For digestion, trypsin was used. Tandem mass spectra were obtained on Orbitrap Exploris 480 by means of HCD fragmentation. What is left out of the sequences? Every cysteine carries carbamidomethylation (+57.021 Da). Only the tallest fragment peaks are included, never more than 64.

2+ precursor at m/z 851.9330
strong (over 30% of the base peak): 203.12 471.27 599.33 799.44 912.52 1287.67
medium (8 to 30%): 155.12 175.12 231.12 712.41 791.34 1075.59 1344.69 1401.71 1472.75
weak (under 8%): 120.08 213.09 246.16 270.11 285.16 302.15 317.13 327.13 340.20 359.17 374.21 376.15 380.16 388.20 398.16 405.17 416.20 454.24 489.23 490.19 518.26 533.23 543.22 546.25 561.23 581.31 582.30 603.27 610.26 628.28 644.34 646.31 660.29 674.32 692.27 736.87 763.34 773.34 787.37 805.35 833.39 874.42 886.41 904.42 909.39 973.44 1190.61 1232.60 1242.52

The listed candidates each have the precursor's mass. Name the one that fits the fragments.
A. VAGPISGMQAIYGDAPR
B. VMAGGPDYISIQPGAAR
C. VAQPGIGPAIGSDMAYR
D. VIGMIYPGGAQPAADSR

Answer: B, VMAGGPDYISIQPGAAR. Matched b and y ions per candidate: 1 for A, 24 for B, 1 for C and 1 for D.

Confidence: very strong
Peak annotations: y_8 at 799.44; y_5 at 471.27; y_9 at 912.52; y_6 at 599.33; y_12 at 1287.67; a_2 at 203.12; b_2 at 231.12; y_15 at 1472.75; y_14 at 1401.71; y_10 at 1075.59; y_7 at 712.41; y_13 at 1344.69; b_8 at 791.34; y_1 at 175.12; internal-PDY at 376.15; b_9 at 904.42; y_11 at 1190.61; b_3 at 302.15; a_8 at 763.34; a_5 at 388.20; y_12^2 at 644.34; y_2 at 246.16; internal-GGPD at 327.13; internal-MAGG at 317.13; internal-PD at 213.09; b_7 at 628.28; y_6-17 at 582.30; b_5 at 416.20; internal-GPD at 270.11; y_4 at 374.21; b_12 at 1232.60; y_15^2 at 736.87; b_4 at 359.17; b_10-18 at 973.44; y_5-17 at 454.24; b_7-18 at 610.26; b_9-18 at 886.41